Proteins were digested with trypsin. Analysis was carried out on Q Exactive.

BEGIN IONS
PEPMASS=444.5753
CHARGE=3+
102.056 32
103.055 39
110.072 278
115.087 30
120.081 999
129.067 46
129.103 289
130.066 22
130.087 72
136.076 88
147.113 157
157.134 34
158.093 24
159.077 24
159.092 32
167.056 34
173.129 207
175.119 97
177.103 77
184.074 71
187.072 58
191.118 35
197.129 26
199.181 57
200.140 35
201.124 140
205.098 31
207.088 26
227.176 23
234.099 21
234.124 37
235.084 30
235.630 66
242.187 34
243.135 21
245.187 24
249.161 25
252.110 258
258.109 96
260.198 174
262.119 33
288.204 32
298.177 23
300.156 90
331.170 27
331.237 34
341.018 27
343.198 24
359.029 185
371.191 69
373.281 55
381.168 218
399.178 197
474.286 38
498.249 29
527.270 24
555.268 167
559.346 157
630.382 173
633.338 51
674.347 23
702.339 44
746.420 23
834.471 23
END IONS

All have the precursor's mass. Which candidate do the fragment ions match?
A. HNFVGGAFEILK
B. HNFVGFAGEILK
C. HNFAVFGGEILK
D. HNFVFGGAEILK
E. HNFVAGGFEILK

HNFVGFAGEILK, choice B.

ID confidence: high
Annotated peaks:
  147.113 y1 +K
  260.198 y2 +L
  373.281 y3 +I
  559.346 y5 +GE
  630.382 y6 +A
  834.471 y8 +GF
  252.110 b2 +HN
  399.178 b3 +F
  498.249 b4 +V
  555.268 b5 +G
  702.339 b6 +F
  129.103 y1-H2O
  130.087 y1-NH3
  242.187 y2-H2O
  234.099 b2-H2O
  235.084 b2-NH3
  381.168 b3-H2O
  527.270 a5
  129.067 internal AG
  159.077 internal GE-CO
  177.103 internal GF-CO
  187.072 internal GE
  199.181 internal IL-CO
  205.098 internal GF
  227.176 internal IL
  234.124 internal NF-CO
  243.135 internal EI
  258.109 internal AGE
  262.119 internal NF
  300.156 internal GEI
  371.191 internal AGEI
  102.056 immonium E
  110.072 immonium H
  120.081 immonium F